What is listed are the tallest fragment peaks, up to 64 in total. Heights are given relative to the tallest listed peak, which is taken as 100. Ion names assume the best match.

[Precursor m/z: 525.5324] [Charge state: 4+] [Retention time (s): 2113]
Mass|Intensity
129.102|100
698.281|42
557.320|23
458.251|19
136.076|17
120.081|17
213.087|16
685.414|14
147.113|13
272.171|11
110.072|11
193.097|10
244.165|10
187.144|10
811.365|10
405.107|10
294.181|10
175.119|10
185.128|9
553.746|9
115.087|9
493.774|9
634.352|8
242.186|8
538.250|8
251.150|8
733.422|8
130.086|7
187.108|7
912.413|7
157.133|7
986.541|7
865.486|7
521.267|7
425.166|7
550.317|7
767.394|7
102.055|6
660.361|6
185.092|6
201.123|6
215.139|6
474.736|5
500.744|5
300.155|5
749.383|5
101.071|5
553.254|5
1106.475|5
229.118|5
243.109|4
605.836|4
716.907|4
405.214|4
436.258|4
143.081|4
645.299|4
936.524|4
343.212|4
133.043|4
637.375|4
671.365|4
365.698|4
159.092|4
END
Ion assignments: y1 +R at 175.119 | y2 +P at 272.171 | y3 +W at 458.251 | y4 +V at 557.320 | y5 +K at 685.414 | y5^2 at 343.212 | y7^2 +SV at 436.258 | y8 +D at 986.541 | y8^2 at 493.774 | y9^2 +I at 550.317 | y11^2 +NQ at 671.365 | b5 at 645.299 | b8^2 +LNQ at 500.744 | y10-NH3^2 at 605.836 | a2 at 193.097 | imm. Q at 101.071 | imm. H at 110.072 | imm. Y at 136.076 | imm. W at 159.092
What it could be:
- GYK(cm)HTLNQIDSVKVWPR, probability 70%
- something else, probability 30%
Neutral mass: 2098.100 Da

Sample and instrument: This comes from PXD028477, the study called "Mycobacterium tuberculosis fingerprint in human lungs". Species in the dataset: Homo sapiens and Mycobacterium tuberculosis H37Rv. The sample: material: exhaled breath condensate; extract: total protein, trypsin digest. Proteins were subjected to digestion with trypsin. The measurements were made on Q Exactive HF-X.